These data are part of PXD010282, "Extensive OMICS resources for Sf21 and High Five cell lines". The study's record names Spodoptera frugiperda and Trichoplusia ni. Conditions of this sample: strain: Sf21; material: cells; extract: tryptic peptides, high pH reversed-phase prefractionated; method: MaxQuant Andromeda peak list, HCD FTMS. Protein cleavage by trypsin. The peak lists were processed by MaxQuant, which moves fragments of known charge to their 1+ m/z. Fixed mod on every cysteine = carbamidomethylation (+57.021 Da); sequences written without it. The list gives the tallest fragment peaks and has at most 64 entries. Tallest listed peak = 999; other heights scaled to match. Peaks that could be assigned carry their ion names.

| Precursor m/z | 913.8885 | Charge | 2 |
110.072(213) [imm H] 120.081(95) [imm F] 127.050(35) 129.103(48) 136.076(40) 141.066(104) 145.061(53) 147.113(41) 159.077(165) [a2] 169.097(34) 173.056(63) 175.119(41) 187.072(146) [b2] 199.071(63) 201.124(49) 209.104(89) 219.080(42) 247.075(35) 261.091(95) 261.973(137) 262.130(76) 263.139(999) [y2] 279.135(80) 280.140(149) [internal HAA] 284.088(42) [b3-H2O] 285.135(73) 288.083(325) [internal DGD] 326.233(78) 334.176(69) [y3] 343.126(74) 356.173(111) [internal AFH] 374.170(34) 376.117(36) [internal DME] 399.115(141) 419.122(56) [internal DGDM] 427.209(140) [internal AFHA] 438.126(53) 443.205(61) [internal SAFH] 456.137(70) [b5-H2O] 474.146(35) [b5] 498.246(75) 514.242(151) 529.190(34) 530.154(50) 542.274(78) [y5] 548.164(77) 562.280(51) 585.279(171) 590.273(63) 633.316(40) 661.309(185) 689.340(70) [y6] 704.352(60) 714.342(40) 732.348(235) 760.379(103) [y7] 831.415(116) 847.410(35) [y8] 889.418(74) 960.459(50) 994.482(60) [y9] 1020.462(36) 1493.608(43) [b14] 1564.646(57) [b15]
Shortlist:
- GEDGDMEVFSAFHAAPF | confident
Modifications: none; Molecular formula: C82H111N19O27S; Mass error: +0.4 ppm; Neutral mass: 1825.762 Da; Peptide ends: one end was not made by the enzyme